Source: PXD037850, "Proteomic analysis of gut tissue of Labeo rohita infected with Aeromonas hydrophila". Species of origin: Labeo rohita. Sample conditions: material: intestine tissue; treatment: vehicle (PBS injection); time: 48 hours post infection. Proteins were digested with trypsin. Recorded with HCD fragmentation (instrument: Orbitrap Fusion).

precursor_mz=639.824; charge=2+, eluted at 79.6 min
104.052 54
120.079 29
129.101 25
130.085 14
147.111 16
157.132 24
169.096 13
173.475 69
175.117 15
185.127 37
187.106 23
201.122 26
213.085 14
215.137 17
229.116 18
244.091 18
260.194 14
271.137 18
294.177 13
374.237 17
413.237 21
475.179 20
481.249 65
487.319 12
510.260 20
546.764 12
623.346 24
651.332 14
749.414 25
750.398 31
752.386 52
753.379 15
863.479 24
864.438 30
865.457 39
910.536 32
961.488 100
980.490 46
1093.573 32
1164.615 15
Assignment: VSMPDFDINLK (0.99)
Modifications: none; Formula: C57H91N13O18S; Monoisotopic mass: 1277.6326 Da; Cleavages seen: 8 of 10; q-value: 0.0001; Protein's organism: Labeo rohita; Neutral mass: 1277.633 Da; Order not fixed by the main ion series: V1-S2, F6-D7
Fragment annotation:
104.052 54 imm M
120.079 29 imm F
129.101 25 y1-H2O
130.085 14 y1-NH3
147.111 16 y1
157.132 24 unassigned
169.096 13 b2-H2O
173.475 69 unassigned
175.117 15 unassigned
185.127 37 unassigned
187.106 23 b2
201.122 26 unassigned
213.085 14 unassigned
215.137 17 unassigned
229.116 18 unassigned
244.091 18 unassigned
260.194 14 y2
271.137 18 unassigned
294.177 13 unassigned
374.237 17 y3
413.237 21 unassigned
475.179 20 int. PDFD
481.249 65 y8^2
487.319 12 y4
510.260 20 unassigned
546.764 12 y9^2
623.346 24 unassigned
651.332 14 unassigned
749.414 25 y6
750.398 31 unassigned
752.386 52 unassigned
753.379 15 unassigned
863.479 24 unassigned
864.438 30 y7
865.457 39 unassigned
910.536 32 unassigned
961.488 100 y8
980.490 46 unassigned
1093.573 32 unassigned
1164.615 15 unassigned